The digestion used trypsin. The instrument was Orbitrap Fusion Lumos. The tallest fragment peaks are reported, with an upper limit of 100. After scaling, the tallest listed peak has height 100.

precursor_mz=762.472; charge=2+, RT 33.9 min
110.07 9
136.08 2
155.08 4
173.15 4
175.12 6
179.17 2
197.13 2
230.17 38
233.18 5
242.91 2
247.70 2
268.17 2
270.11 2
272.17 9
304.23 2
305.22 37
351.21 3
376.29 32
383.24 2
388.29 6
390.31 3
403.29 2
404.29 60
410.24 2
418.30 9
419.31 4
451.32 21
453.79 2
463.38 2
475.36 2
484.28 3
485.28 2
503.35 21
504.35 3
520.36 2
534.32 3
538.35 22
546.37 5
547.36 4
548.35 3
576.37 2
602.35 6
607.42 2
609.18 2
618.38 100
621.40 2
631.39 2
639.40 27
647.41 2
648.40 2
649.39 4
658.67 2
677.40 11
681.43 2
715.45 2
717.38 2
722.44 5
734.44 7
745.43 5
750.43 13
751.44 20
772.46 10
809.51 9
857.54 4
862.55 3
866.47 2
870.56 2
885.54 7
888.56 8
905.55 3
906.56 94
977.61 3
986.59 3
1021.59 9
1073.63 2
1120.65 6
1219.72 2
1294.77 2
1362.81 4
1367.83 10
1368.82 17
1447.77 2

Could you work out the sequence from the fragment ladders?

The precursor sits at m/z 762.472 with charge 2+, so the neutral mass is 1522.929 Da.

y series, read from the C-terminus, starting from water plus a proton (19.018):
y1 451.32: +432.30 = K(+304.21)
y2 538.35: +87.03 = S
y3 639.40: +101.05 = T
y5 809.51: +170.11 = tentatively A + V, or G + L/I, order unknown
y6 906.56: +97.05 = P
y7 1021.59: +115.03 = D
y8 1120.65: +99.06 = V
Final y -> MH+: 403.29 = V with the terminal +304.21

b fragments, read from the N-terminus, starting with one proton (1.007):
b1 404.29: +403.28 = V with the terminal +304.21
b2 503.35: +99.06 = V
b3 618.38: +115.03 = D
b5 772.46: +154.08 = tentatively G + P, order unknown
b6 885.54: +113.08 = L/I
b7 986.59: +101.05 = T
b8 1073.63: +87.04 = S
Spacing between the final b ion and MH+ minus water: 432.30 = K(+304.21)

From b 772.46, y 809.51 and the neutral mass: 57.03 = G

Match = (+304.21)-VVDPGLTSK(+304.21), mass (calc.) = 1522.922 Da. The mass differences alone cannot distinguish L from I.

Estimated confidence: 0.99
Labelled peaks: 155.08 -> internal-PG | 268.17 -> internal-PGL | 270.11 -> internal-DPG | 305.22 -> tag ion | 376.29 -> a1 | 404.29 -> b1 | 451.32 -> y1 | 453.79 -> y6++ | 475.36 -> a2 | 503.35 -> b2 | 538.35 -> y2 | 618.38 -> b3 | 621.40 -> y3-H2O | 639.40 -> y3 | 772.46 -> b5 | 809.51 -> y5 | 857.54 -> a6 | 885.54 -> b6 | 888.56 -> y6-H2O | 906.56 -> y6 | 986.59 -> b7 | 1021.59 -> y7 | 1073.63 -> b8 | 1120.65 -> y8